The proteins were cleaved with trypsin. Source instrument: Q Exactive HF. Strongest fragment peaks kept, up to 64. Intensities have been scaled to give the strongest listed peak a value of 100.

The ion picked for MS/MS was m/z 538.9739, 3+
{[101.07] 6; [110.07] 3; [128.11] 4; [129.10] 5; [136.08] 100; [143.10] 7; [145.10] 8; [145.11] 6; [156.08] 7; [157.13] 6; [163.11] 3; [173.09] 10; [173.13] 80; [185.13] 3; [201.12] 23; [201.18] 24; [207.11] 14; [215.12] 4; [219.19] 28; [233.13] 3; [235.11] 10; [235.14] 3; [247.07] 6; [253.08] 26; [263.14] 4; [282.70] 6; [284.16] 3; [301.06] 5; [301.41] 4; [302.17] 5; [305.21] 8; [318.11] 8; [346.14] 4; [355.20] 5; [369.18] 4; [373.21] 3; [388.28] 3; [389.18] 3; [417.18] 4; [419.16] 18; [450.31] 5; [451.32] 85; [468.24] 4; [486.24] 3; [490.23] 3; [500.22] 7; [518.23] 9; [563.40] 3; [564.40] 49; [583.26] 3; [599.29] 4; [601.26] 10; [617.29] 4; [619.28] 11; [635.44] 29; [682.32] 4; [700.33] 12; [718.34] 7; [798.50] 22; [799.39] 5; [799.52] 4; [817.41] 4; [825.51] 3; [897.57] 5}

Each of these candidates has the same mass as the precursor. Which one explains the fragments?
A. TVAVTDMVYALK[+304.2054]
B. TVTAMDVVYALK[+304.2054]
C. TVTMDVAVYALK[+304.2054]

Candidate B: TVTAMDVVYALK[+304.2054].

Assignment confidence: very strong, 99%
Labelled peaks: y1 451.32, y2 564.40, y2^2 282.70, y3 635.44, y4 798.50, y5 897.57, b2 201.12, b3 302.17, b4 373.21, b6 619.28, b7 718.34, b8 817.41, b3-H2O 284.16, b4-H2O 355.20, b5-H2O 486.24, b6-H2O 601.26, b7-H2O 700.33, b8-H2O 799.39, a2 173.13, TA-CO internal 145.10, AL-CO internal 157.13, TA internal 173.09, AL internal 185.13, YA-CO internal 207.11, YA internal 235.11, VY-CO internal 235.14, MD internal 247.07, VY internal 263.14, AMD internal 318.11, MDV internal 346.14, AMDV internal 417.18, TAMD internal 419.16, immonium Y 136.08, tag ion 305.21